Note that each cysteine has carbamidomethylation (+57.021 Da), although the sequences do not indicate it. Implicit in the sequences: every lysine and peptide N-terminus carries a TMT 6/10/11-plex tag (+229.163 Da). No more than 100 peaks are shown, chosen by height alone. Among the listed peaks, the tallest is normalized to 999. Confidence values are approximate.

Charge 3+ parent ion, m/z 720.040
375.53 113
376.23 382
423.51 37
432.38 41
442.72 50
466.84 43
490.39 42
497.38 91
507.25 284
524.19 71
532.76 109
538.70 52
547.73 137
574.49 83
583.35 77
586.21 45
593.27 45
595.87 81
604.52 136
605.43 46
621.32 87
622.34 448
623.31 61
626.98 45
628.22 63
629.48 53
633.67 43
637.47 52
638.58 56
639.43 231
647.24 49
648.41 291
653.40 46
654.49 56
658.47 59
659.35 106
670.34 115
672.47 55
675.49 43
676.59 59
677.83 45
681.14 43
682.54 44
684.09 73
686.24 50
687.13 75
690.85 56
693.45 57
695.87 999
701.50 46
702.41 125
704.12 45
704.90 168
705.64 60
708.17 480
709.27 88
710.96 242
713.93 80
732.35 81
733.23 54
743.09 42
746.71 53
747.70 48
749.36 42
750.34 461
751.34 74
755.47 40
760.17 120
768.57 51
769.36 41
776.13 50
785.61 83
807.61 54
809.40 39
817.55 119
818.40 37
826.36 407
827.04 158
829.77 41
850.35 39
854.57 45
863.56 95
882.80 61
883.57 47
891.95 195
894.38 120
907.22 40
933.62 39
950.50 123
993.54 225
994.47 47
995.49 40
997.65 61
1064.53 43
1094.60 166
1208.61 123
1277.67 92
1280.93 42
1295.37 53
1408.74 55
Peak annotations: 695.87 b11-H2O 2+, 750.34 y4, 622.34 y3, 826.36 b13 2+, 376.23 y1, 648.41 b10 2+, 507.25 y2, 639.43 b10-H2O 2+, 993.54 b7, 891.95 b14 2+, 704.90 b11 2+, 1094.60 b8, 547.73 b8 2+, 950.50 y6, 1208.61 b9, 894.38 b6, 817.55 b13-H2O 2+, 532.76 y7 2+, 863.56 y5, 497.38 b7 2+, 574.49 y8-H2O 2+, 595.87 b9-H2O 2+, 732.35 y4-H2O, 583.35 y8 2+, 751.34 y4 isotope, 623.31 y3 isotope, 1408.74 b11, 994.47 b7 isotope, 593.27 b3, 1064.53 y7
Proposed sequence: LSYEGDVTNSLQDMK
Match confidence: almost certain, 99%
Modifications: only the fixed ones
Molecular formula: C87[13C]8H154N20[15N]2O32S
Calculated mass: 2157.1029 Da
Intensity explained: 55%
Cleavages seen: 10 of 14
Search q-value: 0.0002
Protein's organism: Rattus norvegicus
Precursor neutral mass: 2157.098 Da
Residues the ladder does not order: L1-Y3, E4-D6

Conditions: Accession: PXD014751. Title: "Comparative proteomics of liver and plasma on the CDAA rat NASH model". This sample is of Rattus norvegicus origin. Experimental condition: strain: Han Wistar (RjHan:WI); time: 12 weeks on diet; diet: CDAA and CSAA animals mixed in one TMT plex. The proteins underwent trypsin digestion. Instrument: Orbitrap Fusion Lumos (fragmentation by CID). MS2 resolution: low (0.5 m/z tolerance).